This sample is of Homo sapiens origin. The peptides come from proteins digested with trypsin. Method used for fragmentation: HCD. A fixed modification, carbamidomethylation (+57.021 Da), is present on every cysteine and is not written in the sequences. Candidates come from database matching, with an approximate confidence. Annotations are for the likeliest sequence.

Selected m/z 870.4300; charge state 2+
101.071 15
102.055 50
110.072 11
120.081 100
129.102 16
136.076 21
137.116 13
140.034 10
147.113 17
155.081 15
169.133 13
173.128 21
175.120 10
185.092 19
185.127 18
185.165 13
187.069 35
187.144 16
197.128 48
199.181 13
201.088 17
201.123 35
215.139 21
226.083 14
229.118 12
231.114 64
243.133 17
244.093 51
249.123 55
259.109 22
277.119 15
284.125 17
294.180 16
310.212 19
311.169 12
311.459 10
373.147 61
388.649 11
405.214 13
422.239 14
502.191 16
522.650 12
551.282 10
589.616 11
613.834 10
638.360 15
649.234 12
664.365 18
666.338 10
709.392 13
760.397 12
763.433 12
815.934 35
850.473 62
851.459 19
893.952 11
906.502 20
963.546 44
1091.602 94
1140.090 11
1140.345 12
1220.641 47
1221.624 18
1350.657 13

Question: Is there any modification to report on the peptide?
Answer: Yes, as follows: deamidation on Q12.

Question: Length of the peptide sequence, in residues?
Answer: A total of 15 residues.

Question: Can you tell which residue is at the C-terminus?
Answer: Lysine [K].

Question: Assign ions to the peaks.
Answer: y1 +K = 147.113 | y2 +F = 294.180 | y3 +Q = 422.239 | y4 +Q[Deamidated] = 551.282 | y5 +L = 664.365 | y6 +V = 763.433 | y7 +S = 850.473 | y8 +L = 963.546 | y10 +GA = 1091.602 | y11 +E = 1220.641 | b2 +EF = 277.119 | b5 +NEE = 649.234 | y1-H2O = 129.102 | y3-NH3 = 405.214 | y12-H2O++ = 666.338 | b2-H2O = 259.109 | b3-H2O = 373.147 | b4-H2O = 502.191 | a1 = 102.055 | a2 = 249.123 | int(LS-CO) = 173.128 | int(AL) = 185.127 | int(EG) = 187.069 | int(LS) = 201.123 | int(LQ[Deamidated]-CO) = 215.139 | int(NE-H2O) = 226.083 | int(LQ[Deamidated]) = 243.133 | int(NE) = 244.093 | Q immonium = 101.071 | F immonium = 120.081

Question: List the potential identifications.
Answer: EFNEEGALSVLQ[Deamidated]QFK
Chance of being right: 0.98
Other contenders: none close

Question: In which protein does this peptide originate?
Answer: Heterogeneous nuclear ribonucleoprotein R (HNRNPR, O43390), residues 70 to 84.

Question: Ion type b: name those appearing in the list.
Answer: b2 and b5.

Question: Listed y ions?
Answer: y1, y2, y3, y4, y5, y6, y7, y8, y10 and y11.